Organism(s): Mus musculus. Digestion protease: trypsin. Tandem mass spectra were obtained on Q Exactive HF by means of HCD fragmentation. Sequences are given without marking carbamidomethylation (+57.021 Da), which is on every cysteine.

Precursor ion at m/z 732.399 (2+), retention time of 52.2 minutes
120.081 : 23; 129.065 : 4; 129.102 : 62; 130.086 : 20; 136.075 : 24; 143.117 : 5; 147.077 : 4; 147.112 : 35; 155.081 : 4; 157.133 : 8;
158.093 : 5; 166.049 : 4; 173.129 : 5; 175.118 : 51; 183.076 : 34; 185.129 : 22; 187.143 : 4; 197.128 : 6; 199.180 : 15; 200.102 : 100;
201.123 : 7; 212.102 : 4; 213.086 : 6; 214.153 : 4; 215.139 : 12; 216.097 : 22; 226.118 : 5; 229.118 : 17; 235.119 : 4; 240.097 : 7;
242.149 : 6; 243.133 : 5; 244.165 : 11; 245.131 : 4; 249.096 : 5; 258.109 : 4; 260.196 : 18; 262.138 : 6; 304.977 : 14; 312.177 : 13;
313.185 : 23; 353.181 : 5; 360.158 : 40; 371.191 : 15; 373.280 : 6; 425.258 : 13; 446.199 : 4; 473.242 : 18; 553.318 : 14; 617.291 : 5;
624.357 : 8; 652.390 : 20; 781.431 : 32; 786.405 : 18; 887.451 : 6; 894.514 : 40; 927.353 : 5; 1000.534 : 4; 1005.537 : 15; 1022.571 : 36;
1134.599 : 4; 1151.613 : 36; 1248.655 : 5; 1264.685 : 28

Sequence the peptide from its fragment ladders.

Since the precursor at m/z 732.399 has charge 2+, its neutral mass is 1462.783 Da.

From the C-terminus, the y series, with water plus one proton (19.018) as its origin:
y1 175.118: +156.100 = R
y2 312.177: +137.059 = H
y3 425.258: +113.081 = L/I
y4 553.318: +128.060 = Q
y5 652.390: +99.072 = V
y6 781.431: +129.041 = E
y7 894.514: +113.083 = L/I
y8 1022.571: +128.057 = Q
y9 1151.613: +129.042 = E
Mass difference, last y ion to MH+: 312.18 = a stretch of undetermined residues

b ions, from the N-terminus, starting at a proton (1.007):
b2 200.102: +199.095 = possibly A + Q (order not shown)
b3 313.185: +113.083 = L/I

Reading, N- to C-terminus: {199.095}LEQLEVQLHR (unresolved stretches are given as masses). Mass does not tell L from I, so L stands for either.

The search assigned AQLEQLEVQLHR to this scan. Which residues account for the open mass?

- AQ: calculated 199.096, observed 199.095
Calculated mass 1462.789 Da; observed 1462.783 Da.

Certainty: secure
Peak identities:
m/z 158.093: y1-NH3+
m/z 175.118: y1+
m/z 183.076: b2-NH3+
m/z 200.102: b2+
m/z 201.123: internal EV-CO
m/z 214.153: internal QL-CO
m/z 215.139: internal LE-CO
m/z 229.118: internal EV
m/z 240.097: internal EQ-H2O
m/z 242.149: internal QL
m/z 243.133: internal LE
m/z 258.109: internal EQ
m/z 312.177: y2+
m/z 313.185: b3+
m/z 353.181: internal QLE-H2O
m/z 371.191: internal QLE
m/z 425.258: y3+
m/z 553.318: y4+
m/z 652.390: y5+
m/z 781.431: y6+
m/z 894.514: y7+
m/z 1005.537: y8-NH3+
m/z 1022.571: y8+
m/z 1151.613: y9+